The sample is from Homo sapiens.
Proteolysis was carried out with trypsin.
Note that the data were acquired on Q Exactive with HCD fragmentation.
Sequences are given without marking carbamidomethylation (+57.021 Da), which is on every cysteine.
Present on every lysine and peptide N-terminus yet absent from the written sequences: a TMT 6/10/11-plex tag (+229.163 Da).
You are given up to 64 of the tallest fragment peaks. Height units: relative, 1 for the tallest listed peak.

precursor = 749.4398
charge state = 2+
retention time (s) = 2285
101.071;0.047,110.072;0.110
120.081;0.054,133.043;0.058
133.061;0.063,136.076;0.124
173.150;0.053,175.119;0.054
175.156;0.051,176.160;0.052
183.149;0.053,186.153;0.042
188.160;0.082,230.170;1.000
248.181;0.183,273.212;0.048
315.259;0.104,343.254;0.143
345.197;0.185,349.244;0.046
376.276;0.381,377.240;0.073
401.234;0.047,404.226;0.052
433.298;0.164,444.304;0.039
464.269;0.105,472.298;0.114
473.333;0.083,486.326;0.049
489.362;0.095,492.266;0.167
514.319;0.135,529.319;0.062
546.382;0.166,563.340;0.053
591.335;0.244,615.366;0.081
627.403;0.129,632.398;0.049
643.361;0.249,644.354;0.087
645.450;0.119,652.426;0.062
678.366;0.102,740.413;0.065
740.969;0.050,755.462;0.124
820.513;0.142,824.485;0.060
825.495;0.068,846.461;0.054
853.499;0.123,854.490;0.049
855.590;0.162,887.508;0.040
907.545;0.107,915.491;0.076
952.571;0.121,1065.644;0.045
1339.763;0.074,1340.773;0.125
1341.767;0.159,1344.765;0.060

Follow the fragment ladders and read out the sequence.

Precursor m/z 749.4398 at 2+ works out to 1496.865 Da neutral mass.

y ladder from the C-terminus, baseline water + proton = 19.018:
y1 376.276: +357.258 = K(+229.16)
y2 489.362: +113.086 = L/I
y3 652.426: +163.064 = Y
y5 820.513: +168.087 = maybe A + P; order not shown
y6 907.545: +87.032 = S
From the last y ion up to MH+: 590.33 = an unassigned stretch

Beginning at a proton (1.007), read the b ions from the N-terminus:
b1 345.197: +344.190 = D with the terminal +229.16
b2 492.266: +147.069 = F
b3 591.335: +99.069 = V
b4 678.366: +87.031 = S
b6 846.461: +168.095 = maybe A + P; order not shown
Last b -> MH+ - H2O (whole peptide): 633.40 = an unassigned stretch

Sequence with mass gaps: DFVS<gap 168.095>YLK. Any L could be I.

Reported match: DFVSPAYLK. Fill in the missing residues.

PA weighs 168.090, for the gap of 168.095.
The whole peptide comes to 1496.864 Da, against 1496.865 measured.

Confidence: 0.99
Identified fragments:
120.081 → imm(F)
136.076 → imm(Y)
230.170 → whole tag
345.197 → b1
376.276 → y1
464.269 → a2
489.362 → y2
492.266 → b2
563.340 → a3
591.335 → b3
652.426 → y3
678.366 → b4
820.513 → y5
846.461 → b6
907.545 → y6